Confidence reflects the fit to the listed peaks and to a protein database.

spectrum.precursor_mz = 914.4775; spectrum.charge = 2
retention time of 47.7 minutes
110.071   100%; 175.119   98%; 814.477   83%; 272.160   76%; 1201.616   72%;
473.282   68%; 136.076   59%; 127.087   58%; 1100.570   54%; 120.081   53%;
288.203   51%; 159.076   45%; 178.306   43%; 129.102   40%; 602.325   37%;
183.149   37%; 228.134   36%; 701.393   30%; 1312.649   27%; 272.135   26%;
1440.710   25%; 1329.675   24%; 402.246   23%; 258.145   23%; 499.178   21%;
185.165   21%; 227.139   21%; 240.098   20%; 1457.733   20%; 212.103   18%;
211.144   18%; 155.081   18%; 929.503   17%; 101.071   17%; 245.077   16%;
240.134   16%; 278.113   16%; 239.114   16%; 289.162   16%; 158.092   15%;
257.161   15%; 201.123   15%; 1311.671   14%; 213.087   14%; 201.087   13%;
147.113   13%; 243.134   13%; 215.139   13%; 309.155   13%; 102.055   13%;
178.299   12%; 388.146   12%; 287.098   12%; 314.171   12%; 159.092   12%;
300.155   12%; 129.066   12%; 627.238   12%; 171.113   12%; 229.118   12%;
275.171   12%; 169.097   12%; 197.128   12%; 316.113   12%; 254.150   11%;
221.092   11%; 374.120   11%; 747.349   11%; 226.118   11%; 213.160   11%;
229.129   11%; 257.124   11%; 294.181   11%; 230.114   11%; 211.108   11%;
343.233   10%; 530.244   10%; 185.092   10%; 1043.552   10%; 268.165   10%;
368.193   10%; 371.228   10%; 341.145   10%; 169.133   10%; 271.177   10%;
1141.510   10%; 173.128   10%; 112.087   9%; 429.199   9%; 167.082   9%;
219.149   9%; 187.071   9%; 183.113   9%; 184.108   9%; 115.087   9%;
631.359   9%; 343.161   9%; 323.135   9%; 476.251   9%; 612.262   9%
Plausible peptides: {"TGLVQQTGNDLVEALNR": "99%"}
Elemental formula: C76H130N24O28; Calculated monoisotopic mass: 1826.9486 Da; Precursor mass error: -4.5 ppm; Explained intensity: 43%; Bonds covered: 15 of 16; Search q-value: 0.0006; Protein's organism: Scylla paramamosain; Precursor neutral mass: 1826.940 Da
Peak labels:
175.119 y1
289.162 y2
402.246 y3
473.282 y4
602.325 y5
701.393 y6
814.477 y7
929.503 y8
1043.552 y9
1100.570 y10
1201.616 y11
1329.675 y12
1457.733 y13
159.076 b2
272.160 b3
371.228 b4
158.092 y1-17
272.135 y2-17
1311.671 y12-18
1312.649 y12-17
1440.710 y13-17
254.150 b3-18
343.233 a4
287.098 internal GND
300.155 internal VEA
314.171 internal EAL
343.161 internal NDL
388.146 internal TGND
101.071 imm(Q)
102.055 imm(E)
112.087 imm(R-17)

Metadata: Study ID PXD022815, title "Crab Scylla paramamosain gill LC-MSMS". The sample under study is from Scylla paramamosain. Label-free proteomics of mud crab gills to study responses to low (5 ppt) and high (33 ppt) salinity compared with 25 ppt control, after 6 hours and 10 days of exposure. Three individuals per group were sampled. Proteins were cut into peptides with trypsin. Acquired on Orbitrap Fusion Lumos with HCD.